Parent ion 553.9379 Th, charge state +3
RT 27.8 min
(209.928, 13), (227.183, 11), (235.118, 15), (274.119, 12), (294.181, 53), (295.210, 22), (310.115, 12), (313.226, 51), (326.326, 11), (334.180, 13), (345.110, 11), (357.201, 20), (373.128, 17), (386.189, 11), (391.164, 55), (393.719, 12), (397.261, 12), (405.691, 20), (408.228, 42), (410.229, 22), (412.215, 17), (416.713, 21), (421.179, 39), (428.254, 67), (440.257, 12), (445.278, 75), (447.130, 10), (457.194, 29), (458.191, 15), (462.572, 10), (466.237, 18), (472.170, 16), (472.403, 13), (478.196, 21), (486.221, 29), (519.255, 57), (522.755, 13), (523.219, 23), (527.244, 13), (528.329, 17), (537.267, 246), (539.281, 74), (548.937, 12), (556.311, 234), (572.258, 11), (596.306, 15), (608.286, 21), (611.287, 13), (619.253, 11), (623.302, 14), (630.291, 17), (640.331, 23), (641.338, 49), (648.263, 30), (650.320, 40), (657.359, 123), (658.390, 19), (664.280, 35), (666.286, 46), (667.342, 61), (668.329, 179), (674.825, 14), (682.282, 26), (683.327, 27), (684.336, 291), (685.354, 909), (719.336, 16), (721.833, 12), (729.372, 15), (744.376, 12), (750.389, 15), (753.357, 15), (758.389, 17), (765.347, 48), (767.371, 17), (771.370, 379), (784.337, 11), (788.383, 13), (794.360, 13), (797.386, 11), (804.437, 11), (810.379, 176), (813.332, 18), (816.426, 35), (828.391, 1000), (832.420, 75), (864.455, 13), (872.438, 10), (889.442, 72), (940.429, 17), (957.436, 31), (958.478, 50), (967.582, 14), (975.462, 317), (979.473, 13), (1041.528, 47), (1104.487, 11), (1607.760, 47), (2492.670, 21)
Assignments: 294.181 = y2 | 408.228 = y3 | 537.267 = y4 | 684.336 = y5 | 771.370 = y6 | 386.189 = y6^2+ | 828.391 = y7 | 975.462 = y8 | 1104.487 = y9 | 313.226 = b3 | 428.254 = b4 | 556.311 = b5 | 685.354 = b6 | 832.420 = b7 | 416.713 = b7^2+ | 889.442 = b8 | 519.255 = y4-H2O | 753.357 = y6-H2O | 810.379 = y7-H2O | 405.691 = y7-H2O^2+ | 957.436 = y8-H2O | 721.833 = y12-H2O^2+ | 295.210 = b3-H2O | 539.281 = b5-NH3 | 667.342 = b6-H2O | 668.329 = b6-NH3 | 334.180 = b6-H2O^2+ | 958.478 = b9-H2O | 674.825 = b12-H2O^2+ | 657.359 = a6 | 391.164 = FEN internal | 478.196 = SFEN internal | 486.221 = IDQE internal
Match: KAIDQEFGSFENFK
Reliability: confident
Mods: none
Molecular formula: C76H110N18O24
Theoretical neutral mass: 1658.7940 Da
Measured neutral mass: 1658.792 Da
Residues whose order the peaks leave open: K1-I3, F13-K14

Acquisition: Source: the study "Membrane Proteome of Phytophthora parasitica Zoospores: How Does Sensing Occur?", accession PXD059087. The sample originates from Phytophthora nicotianae. Recorded for this sample: material: zoospore flagella membrane fraction; time: zoospore stage; medium: V8 liquid medium, then 2% water agar for 7 days, zoospores released in water; extract: membrane-enriched (Mem-PER), SDS-PAGE gel band in-gel tryptic digest. The digest was prepared with trypsin. Note that the instrument was timsTOF Pro.